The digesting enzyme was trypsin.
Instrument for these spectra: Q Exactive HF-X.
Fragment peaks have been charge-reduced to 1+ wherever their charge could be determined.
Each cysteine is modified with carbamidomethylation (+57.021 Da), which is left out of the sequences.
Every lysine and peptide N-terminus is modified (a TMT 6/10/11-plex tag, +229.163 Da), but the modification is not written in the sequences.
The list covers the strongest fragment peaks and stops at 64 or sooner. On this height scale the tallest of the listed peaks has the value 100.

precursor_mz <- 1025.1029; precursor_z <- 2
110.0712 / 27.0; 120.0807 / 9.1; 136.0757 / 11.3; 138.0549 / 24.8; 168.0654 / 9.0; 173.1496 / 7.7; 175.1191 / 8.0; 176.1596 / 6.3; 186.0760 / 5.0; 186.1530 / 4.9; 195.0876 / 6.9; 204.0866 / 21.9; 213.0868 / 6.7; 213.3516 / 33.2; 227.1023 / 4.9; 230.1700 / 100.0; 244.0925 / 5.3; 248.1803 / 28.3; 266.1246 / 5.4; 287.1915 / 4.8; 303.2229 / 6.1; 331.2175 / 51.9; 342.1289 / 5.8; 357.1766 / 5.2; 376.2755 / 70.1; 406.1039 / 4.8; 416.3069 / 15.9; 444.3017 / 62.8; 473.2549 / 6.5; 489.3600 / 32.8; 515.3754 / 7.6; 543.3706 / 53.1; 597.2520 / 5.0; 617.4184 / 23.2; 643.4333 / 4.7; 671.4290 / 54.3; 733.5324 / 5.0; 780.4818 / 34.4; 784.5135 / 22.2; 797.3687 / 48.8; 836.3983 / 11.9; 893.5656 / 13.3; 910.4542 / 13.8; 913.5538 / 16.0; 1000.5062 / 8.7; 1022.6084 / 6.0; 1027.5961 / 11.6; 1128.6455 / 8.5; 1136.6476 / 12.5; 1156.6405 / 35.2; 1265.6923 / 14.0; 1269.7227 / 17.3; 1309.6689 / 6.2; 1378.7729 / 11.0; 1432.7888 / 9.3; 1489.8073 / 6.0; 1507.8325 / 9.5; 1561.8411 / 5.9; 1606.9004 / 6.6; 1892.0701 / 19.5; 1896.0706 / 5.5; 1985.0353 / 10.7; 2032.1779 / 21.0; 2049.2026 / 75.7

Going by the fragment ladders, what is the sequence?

Precursor: m/z 1025.1029; charge: 2+; neutral mass: 2048.191 Da.

y ions read from the C-terminal end; the starting point is water plus a proton (19.018):
y1 376.2755: +357.2577 = K(+229.16)
y2 489.3600: +113.0845 = L/I
y3 617.4184: +128.0584 = Q
y4 780.4818: +163.0634 = Y
y5 893.5656: +113.0838 = L/I
y6 1022.6084: +129.0428 = E
y7 1136.6476: +114.0392 = N
y8 1265.6923: +129.0447 = E
y9 1378.7729: +113.0806 = L/I
Between the last y ion and the whole peptide (MH+): 670.43 = an unread stretch

The b ladder begins at 1.007 (a proton) and is read from the N-terminus:
b1 331.2175: +330.2102 = T with the terminal +229.16
b2 444.3017: +113.0842 = L/I
b3 543.3706: +99.0689 = V
b4 671.4290: +128.0584 = Q
b5 784.5135: +113.0845 = L/I
b6 913.5538: +129.0403 = E
b7 1027.5961: +114.0423 = N
b8 1156.6405: +129.0444 = E
b9 1269.7227: +113.0822 = L/I
b10 1432.7888: +163.0661 = Y
The gap from the last b ion to the whole peptide (MH+, less water) is 598.40, which corresponds to an unread stretch

Assigned peptide TIVQLENEIYQIK, theoretical mass 2048.192 Da. Note that the steps do not separate L from I.

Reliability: 99%
Peaks accounted for: y1 (376.28) | y2 (489.36) | y3 (617.42) | y4 (780.48) | y5 (893.57) | y6 (1022.61) | y7 (1136.65) | y8 (1265.69) | y9 (1378.77) | b1 (331.22) | b2 (444.30) | b3 (543.37) | b4 (671.43) | b5 (784.51) | b6 (913.55) | b7 (1027.60) | b8 (1156.64) | b9 (1269.72) | b10 (1432.79) | y10-17 (1489.81) | a1 (303.22) | a2 (416.31) | a3 (515.38) | a4 (643.43) | a8 (1128.65) | prec (2049.20) | int. EN (244.09) | int. LEN (357.18) | Y immonium (136.08) | whole tag (230.17)